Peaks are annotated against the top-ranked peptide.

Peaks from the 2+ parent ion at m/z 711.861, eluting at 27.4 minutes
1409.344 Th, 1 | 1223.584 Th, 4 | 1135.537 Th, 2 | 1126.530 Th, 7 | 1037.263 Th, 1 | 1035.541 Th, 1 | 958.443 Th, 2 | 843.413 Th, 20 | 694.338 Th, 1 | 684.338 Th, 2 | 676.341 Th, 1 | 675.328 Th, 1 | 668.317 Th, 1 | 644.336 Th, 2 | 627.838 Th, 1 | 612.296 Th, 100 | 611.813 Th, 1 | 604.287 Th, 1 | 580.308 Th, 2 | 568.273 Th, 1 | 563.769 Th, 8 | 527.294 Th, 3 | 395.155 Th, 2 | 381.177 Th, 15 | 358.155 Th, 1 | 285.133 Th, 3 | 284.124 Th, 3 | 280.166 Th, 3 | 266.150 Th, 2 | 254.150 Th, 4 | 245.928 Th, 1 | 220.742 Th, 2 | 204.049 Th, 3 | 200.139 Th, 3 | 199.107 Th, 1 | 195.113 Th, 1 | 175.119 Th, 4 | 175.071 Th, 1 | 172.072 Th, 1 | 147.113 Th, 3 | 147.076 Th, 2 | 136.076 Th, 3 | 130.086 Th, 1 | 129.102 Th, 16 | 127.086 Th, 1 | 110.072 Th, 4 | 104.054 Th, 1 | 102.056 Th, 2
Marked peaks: y1 (175.119), y6 (604.287), y7 (675.328), y9 (843.413), y10 (958.443), y12 (1126.530), y12++ (563.769), y13 (1223.584), y13++ (612.296), y14++ (676.341), b2 (200.139), b6 (580.308), y3-NH3 (358.155), b3-NH3 (280.166), int PP (195.113), int PPA (266.150), int PAD (284.124), int PPAD (381.177)
Candidates, best first:
* AKPPADPAAAASPCR | 99%
Mods: none | Chemical formula: C60H99N19O19S | Calculated monoisotopic mass: 1421.7085 Da | Share of listed intensity explained: 72% | Bond coverage: 8 of 14 | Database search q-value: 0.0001 | Protein match: Egl nine homolog 1 (EGLN1, Q9GZT9) | Species: Homo sapiens | Neutral mass: 1421.707 Da

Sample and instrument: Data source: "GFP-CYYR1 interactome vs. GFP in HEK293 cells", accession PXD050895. organism=Homo sapiens. Experimental condition: strain: HEK293; material: cell lysate; extract: GFP-Trap affinity pull-down. Peptides were produced with trypsin as the protease. Note that the data were acquired on Q Exactive HF-X with HCD fragmentation.